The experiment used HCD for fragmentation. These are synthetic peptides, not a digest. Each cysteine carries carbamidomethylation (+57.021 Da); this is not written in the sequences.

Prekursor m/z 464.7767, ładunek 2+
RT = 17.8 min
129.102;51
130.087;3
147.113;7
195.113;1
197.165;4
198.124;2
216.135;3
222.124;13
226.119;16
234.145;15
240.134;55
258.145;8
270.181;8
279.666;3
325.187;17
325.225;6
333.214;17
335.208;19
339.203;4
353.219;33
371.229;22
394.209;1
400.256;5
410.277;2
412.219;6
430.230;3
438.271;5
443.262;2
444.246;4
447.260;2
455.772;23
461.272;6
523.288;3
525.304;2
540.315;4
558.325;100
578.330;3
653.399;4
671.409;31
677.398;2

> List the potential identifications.
EKLPQVSK
Assignment confidence: 99%
Other possibilities: nothing close

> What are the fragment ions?
- 558.33: y5
- 240.13: b2-18
- 129.10: y1-18
- 353.22: b3-18
- 671.41: y6
- 455.77: prec-18^2
- 371.23: b3
- 325.19: int. PQV
- 333.21: y3
- 226.12: int. PQ
- 234.15: y2
- 258.15: b2
- 147.11: y1
- 461.27: y4
- 412.22: int. PQVS
- 400.26: y7^2
- 438.27: int. LPQV
- 540.32: y5-18
- 339.20: b6-18^2
- 444.25: y4-17
- 653.40: y6-18
- 279.67: y5^2
- 130.09: y1-17
- 216.14: y2-18
- 578.33: b5-18
- 677.40: b6-18
- 443.26: y4-18
- 198.12: int. PQ-28

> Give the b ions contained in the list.
b2 and b3.

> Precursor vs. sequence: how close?
Calculated m/z 464.7767 implies an error of -0.1 ppm.

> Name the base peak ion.
Peak at m/z 558.325, assigned y5: the last 5 residues (PQVSK), charge 1+.

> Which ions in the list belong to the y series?
y1, y2, y3, y4, y5, y6 and y7.